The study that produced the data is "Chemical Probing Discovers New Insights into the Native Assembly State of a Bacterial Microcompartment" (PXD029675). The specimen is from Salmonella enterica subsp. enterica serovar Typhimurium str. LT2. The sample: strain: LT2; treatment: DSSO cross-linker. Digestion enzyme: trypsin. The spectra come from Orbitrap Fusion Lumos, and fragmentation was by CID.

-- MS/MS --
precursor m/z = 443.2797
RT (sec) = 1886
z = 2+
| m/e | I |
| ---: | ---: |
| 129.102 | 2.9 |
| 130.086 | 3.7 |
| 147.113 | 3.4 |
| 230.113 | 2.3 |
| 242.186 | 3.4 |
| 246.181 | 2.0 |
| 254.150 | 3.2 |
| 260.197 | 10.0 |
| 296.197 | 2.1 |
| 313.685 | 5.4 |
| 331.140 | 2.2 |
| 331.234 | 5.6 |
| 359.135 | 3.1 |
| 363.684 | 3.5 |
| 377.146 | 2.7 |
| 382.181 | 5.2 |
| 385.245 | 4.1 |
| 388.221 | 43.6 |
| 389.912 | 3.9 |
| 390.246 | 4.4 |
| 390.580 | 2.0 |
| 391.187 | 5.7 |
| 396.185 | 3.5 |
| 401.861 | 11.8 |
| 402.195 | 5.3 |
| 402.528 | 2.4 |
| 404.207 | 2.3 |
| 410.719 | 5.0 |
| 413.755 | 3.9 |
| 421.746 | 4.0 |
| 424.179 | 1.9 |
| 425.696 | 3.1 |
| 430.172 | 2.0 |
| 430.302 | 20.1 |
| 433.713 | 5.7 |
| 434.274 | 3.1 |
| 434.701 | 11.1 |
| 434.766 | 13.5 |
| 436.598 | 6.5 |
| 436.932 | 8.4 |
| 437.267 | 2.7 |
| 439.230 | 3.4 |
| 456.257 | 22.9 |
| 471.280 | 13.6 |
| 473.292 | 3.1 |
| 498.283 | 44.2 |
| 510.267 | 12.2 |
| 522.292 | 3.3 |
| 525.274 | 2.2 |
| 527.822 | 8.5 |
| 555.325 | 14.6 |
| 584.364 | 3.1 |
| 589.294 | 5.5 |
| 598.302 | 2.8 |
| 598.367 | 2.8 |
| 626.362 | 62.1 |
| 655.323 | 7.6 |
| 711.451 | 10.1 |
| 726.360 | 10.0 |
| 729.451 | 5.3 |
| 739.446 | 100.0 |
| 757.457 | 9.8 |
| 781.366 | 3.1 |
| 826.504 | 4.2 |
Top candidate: RGIEVALK
Confidence in the match: fairly high
Modified residues: none
Bond coverage: 5 of 7
Measured neutral mass: 884.545 Da
Stretches of unproven order: G2-E4
Identified fragments: 129.10 is y1-H2O; 130.09 is y1-NH3; 147.11 is y1; 242.19 is y2-H2O; 260.20 is y2; 313.69 is b6^2; 331.23 is y3; 430.30 is y4; 434.27 is p-H2O^2; 434.77 is p-NH3^2; 439.23 is b4-NH3; 456.26 is b4; 555.33 is b5; 598.37 is a6; 626.36 is b6; 711.45 is a7; 729.45 is y7; 739.45 is b7